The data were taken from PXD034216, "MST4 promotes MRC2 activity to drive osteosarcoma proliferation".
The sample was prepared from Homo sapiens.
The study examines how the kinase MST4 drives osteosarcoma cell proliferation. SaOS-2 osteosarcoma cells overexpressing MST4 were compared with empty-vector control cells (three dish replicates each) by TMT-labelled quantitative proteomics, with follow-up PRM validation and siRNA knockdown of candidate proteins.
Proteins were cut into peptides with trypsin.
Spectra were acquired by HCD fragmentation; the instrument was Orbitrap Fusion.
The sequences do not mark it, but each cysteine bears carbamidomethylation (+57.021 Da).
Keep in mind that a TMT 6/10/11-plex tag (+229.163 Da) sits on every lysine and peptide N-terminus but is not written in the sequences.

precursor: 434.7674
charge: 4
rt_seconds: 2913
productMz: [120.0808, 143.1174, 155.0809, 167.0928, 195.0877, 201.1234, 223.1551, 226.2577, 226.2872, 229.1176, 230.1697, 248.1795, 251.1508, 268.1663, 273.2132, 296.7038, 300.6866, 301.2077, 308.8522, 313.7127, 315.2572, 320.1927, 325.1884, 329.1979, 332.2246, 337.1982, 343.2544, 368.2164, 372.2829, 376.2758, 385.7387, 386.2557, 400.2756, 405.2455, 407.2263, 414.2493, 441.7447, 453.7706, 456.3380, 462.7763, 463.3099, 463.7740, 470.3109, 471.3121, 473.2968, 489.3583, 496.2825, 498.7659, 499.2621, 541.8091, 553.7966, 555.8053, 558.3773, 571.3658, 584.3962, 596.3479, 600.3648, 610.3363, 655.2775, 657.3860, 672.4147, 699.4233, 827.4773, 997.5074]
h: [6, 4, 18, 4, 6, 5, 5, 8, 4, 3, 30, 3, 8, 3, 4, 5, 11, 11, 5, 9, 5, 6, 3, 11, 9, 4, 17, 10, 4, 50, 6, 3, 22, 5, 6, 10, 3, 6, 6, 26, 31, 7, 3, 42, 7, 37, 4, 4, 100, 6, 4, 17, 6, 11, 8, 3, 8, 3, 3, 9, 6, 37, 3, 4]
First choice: AVAIDLPGLGHSK
ID confidence: secure
Other candidates: none
Theoretical neutral mass: 1735.0398 Da | Error: +0.4 ppm | Backbone bonds with an ion: 12 of 12 | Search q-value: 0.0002 | Organism: Homo sapiens | Neutral mass: 1735.040 Da
Ions assigned: {"y1": 376.2758, "b3": 471.3121, "b5": 699.4233, "y2": 463.3099, "intact tag": 230.1697, "y7++": 462.7763, "b2": 400.2756, "internal PG": 155.0809, "y3++": 300.6866, "b1": 301.2077, "y4++": 329.1979, "y6++": 414.2493, "y4": 657.3860, "y3": 600.3648, "b4": 584.3962, "y7-H2O++": 453.7706, "y4-H2O++": 320.1927, "internal GH": 195.0877, "y5++": 385.7387, "y6-H2O++": 405.2455, "y2-H2O++": 223.1551, "internal ID-CO": 201.1234, "y7+++": 308.8522, "a1": 273.2132, "a2": 372.2829, "internal GH-CO": 167.0928, "internal PGLG": 325.1884, "internal ID": 229.1176, "internal LPG": 268.1663}